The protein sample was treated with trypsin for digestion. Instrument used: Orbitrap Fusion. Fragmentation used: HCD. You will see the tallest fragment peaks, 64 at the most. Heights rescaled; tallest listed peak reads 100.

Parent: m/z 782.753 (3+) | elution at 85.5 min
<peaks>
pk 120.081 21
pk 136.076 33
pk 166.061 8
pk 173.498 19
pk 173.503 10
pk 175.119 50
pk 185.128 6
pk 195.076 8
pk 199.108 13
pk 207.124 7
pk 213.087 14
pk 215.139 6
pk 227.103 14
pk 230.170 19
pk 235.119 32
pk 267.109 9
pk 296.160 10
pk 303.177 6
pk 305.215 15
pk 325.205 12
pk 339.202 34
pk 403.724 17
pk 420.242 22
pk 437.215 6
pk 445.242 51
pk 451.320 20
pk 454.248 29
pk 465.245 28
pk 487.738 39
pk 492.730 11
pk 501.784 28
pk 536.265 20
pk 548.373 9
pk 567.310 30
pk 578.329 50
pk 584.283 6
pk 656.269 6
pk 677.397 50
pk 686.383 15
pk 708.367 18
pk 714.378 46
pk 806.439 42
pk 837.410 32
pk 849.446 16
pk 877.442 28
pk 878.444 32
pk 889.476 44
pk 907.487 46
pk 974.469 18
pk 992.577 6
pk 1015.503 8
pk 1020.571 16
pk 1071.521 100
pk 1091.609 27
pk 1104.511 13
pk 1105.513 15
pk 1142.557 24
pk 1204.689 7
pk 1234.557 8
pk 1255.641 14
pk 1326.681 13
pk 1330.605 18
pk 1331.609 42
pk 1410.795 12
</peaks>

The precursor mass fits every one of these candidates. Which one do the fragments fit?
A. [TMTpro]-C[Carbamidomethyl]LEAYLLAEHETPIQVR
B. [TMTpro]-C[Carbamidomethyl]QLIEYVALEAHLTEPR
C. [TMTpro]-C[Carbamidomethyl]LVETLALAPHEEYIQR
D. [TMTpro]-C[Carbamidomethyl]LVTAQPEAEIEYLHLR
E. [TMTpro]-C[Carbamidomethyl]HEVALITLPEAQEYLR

C = [TMTpro]-C[Carbamidomethyl]LVETLALAPHEEYIQR.

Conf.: high, 99%
Labelled peaks: y8 at 1071.52, b3 at 677.40, y1 at 175.12, b2 at 578.33, b5 at 907.49, b5-H2O at 889.48, b4 at 806.44, y7^2+ at 487.74, Imm-Y at 136.08, int. PH at 235.12, y6 at 837.41, b1 at 465.25, b7 at 1091.61, y9 at 1142.56, y8^2+ at 536.27, y5 at 708.37, y7 at 974.47, b6 at 1020.57, tag ion at 305.22, y10 at 1255.64, y11 at 1326.68, int. HE at 267.11, int. PH-CO at 207.12, b8 at 1204.69, int. TL at 215.14, int. PHEEY at 656.27, int. LA at 185.13, y2 at 303.18, a6 at 992.58
Another precursor seems to contribute: [TMTpro]-DFFYHPETQQYFFDR [z=3] - y3 at 437.22, b2 at 567.31, y4 at 584.28, b3 at 714.38, b4 at 877.44, y8 at 1104.51, y10 at 1330.61